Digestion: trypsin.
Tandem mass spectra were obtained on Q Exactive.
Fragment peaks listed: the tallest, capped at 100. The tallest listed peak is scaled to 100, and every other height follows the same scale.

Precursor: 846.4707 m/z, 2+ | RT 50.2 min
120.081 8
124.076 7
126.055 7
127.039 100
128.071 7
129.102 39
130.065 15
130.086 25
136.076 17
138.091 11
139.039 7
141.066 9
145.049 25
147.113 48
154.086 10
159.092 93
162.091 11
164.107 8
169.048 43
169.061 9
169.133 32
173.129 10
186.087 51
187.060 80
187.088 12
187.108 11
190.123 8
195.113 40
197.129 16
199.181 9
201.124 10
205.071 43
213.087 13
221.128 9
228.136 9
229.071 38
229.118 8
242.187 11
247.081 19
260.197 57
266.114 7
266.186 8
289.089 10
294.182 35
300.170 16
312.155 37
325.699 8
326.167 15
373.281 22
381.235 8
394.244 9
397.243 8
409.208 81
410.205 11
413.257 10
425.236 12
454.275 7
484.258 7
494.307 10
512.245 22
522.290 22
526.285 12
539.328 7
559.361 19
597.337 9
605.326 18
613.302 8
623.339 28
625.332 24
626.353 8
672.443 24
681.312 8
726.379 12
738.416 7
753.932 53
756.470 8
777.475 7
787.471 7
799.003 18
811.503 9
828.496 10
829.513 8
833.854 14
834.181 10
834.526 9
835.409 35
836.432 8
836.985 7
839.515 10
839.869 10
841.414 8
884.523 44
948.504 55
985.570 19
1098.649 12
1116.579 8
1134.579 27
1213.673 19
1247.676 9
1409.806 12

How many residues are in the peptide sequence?
Residues: 15.

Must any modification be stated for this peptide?
No modifications to list.

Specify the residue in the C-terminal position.
Lysine [K].

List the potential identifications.
ANPPVDLTPDLWIIK (confidence 99%)

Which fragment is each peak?
- 147.113: y1 +K
- 260.197: y2 +I
- 373.281: y3 +I
- 559.361: y4 +W
- 672.443: y5 +L
- 787.471: y6 +D
- 884.523: y7 +P
- 985.570: y8 +T
- 1098.649: y9 +L
- 1213.673: y10 +D
- 1409.806: y12 +PV
- 753.932: y13^2 +P
- 186.087: b2 +AN
- 129.102: y1-H2O
- 130.086: y1-NH3
- 242.187: y2-H2O
- 169.061: b2-NH3
- 266.114: b3-NH3
- 294.182: int(PPV)
- 312.155: int(PVD)
- 409.208: int(PPVD)
- 413.257: int(LWI)
- 425.236: int(PVDL)
- 522.290: int(PPVDL)
- 526.285: int(PVDLT)
- 623.339: int(PPVDLT)
- 625.332: int(PDLWI)
- 738.416: int(PDLWII)
- 159.092: Imm-W

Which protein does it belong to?
VWFA domain-containing protein (AA0117_g3831, A0A4V1WSI2, Alternaria alternata), residues 497 to 511 (not unique: other genes encoding it, 1).